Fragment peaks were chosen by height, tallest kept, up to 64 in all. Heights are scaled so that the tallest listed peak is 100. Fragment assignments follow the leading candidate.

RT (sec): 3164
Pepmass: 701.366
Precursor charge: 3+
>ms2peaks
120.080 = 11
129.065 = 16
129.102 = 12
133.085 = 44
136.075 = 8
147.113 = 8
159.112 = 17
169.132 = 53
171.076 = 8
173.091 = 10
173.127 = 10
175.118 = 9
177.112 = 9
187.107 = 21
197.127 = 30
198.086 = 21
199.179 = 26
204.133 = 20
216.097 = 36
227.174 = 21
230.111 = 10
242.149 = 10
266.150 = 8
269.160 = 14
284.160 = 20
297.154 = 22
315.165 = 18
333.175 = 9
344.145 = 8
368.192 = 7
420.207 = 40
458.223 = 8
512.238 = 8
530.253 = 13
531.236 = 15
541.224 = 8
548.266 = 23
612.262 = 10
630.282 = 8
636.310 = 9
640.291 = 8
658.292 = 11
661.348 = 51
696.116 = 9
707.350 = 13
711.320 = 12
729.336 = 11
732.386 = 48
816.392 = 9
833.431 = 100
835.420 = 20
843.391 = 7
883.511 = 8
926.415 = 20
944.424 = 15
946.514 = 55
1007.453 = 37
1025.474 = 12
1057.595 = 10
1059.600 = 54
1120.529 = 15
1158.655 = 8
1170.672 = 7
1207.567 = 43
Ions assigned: 147.113 y1 | 204.133 y2 | 333.175 y3 | 420.207 y4 | 548.266 y5 | 661.348 y6 | 732.386 y7 | 833.431 y8 | 946.514 y9 | 1059.600 y10 | 129.065 b2 | 216.097 b3 | 315.165 b4 | 729.336 b8 | 944.424 b10 | 129.102 y1-H2O | 187.107 y2-NH3 | 530.253 y5-H2O | 531.236 y5-NH3 | 198.086 b3-H2O | 297.154 b4-H2O | 541.224 b6-H2O | 640.291 b7-H2O | 711.320 b8-H2O | 926.415 b10-H2O | 173.091 internal TA | 199.179 internal LI-CO | 227.174 internal LI | 242.149 internal LQ | 344.145 internal VED | 458.223 internal LQSE
Top hit: GASVEDVANTVLITALQSEGK
How sure: confident
Close rivals: none found
Modifications: none; Elemental formula: C89H152N24O34; Theoretical neutral mass: 2101.0903 Da; Cleavages seen: 15 of 20; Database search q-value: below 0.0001; Neutral mass: 2101.076 Da

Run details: Peptides were generated by digestion with trypsin. The mass spectrometer used was Orbitrap Exploris 480, with HCD as the fragmentation method.